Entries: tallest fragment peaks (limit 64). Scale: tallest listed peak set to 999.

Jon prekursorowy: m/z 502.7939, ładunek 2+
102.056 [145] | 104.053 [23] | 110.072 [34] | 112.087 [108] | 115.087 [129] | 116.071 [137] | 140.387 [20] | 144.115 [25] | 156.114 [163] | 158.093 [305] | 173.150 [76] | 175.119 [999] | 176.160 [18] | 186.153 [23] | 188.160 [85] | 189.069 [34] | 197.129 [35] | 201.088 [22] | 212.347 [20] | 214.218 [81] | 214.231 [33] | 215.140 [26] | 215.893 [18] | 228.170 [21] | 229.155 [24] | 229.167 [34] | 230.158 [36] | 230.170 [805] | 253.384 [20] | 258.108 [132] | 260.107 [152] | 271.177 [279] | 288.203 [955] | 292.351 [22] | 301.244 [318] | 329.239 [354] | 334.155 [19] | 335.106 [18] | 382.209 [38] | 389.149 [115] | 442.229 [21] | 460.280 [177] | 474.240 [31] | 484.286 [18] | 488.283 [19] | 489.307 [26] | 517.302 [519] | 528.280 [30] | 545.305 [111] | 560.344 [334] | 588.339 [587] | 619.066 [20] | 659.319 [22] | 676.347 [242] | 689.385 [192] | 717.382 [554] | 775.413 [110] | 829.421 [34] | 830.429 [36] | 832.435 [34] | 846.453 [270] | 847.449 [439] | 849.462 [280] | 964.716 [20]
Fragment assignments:
m/z 175.12: y1 +R
m/z 288.20: y2 +L
m/z 488.28: y4 +AE
m/z 545.31: y5 +G
m/z 676.35: y6 +M
m/z 329.24: b1 +[+229.1629]-V
m/z 460.28: b2 +M
m/z 517.30: b3 +G
m/z 588.34: b4 +A
m/z 717.38: b5 +E
m/z 158.09: y1-NH3
m/z 271.18: y2-NH3
m/z 528.28: y5-NH3
m/z 659.32: y6-NH3
m/z 301.24: a1
m/z 489.31: a3
m/z 560.34: a4
m/z 689.39: a5
m/z 189.07: internal MG
m/z 201.09: internal AE
m/z 258.11: internal GAE
m/z 260.11: internal MGA
m/z 389.15: internal MGAE
m/z 102.06: imm. E
m/z 104.05: imm. M
m/z 112.09: imm. R-NH3
m/z 230.17: intact tag
Shortlist:
1. [+229.1629]-VMGAELR (moderate, 70%)
2. [+229.1629]-VMGAEIR (very low, 30%)
I/L variants: identical fragment masses.
Measured neutral mass: 1003.573 Da

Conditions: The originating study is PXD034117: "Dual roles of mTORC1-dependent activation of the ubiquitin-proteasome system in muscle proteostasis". Organism(s): Mus musculus. Sample conditions: material: skeletal muscle. Digestion of the proteins employed trypsin. Acquisition was done on Q Exactive HF.